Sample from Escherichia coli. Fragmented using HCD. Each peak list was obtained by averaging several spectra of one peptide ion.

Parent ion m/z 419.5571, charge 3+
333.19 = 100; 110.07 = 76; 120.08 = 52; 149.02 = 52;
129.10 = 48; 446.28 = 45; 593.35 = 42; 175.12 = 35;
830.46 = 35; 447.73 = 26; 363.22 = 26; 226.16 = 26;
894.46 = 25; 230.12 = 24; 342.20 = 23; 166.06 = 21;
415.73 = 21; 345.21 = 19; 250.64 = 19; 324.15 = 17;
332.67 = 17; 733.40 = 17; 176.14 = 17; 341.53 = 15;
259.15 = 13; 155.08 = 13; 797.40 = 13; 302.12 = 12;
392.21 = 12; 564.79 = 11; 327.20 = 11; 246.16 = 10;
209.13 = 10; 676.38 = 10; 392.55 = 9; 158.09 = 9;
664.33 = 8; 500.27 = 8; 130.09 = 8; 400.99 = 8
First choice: KPHPGM[+15.9949]FLSAR (99%)
Mods: oxidation on M6 | Monoisotopic mass: 1255.6496 Da | Share of listed intensity explained: 74%
Annotated peaks:
* 110.07 = H immonium
* 120.08 = F immonium
* 155.08 = internal PG
* 158.09 = y1-NH3+
* 175.12 = y1+
* 209.13 = b2-NH3+
* 226.16 = b2+
* 246.16 = y2+
* 250.64 = b5-NH3++
* 259.15 = b5++
* 302.12 = internal PGM[+15.9949]
* 324.15 = b6-NH3++
* 332.67 = b6++
* 333.19 = y3+
* 345.21 = b3-H2O+
* 363.22 = b3+
* 415.73 = y8-CH4SO++
* 446.28 = y4+
* 447.73 = y8++
* 500.27 = b5-NH3+
* 564.79 = y10++
* 593.35 = y5+
* 664.33 = b6+
* 676.38 = y6-CH4SO+
* 733.40 = y7-CH4SO+
* 797.40 = y7+
* 830.46 = y8-CH4SO+
* 894.46 = y8+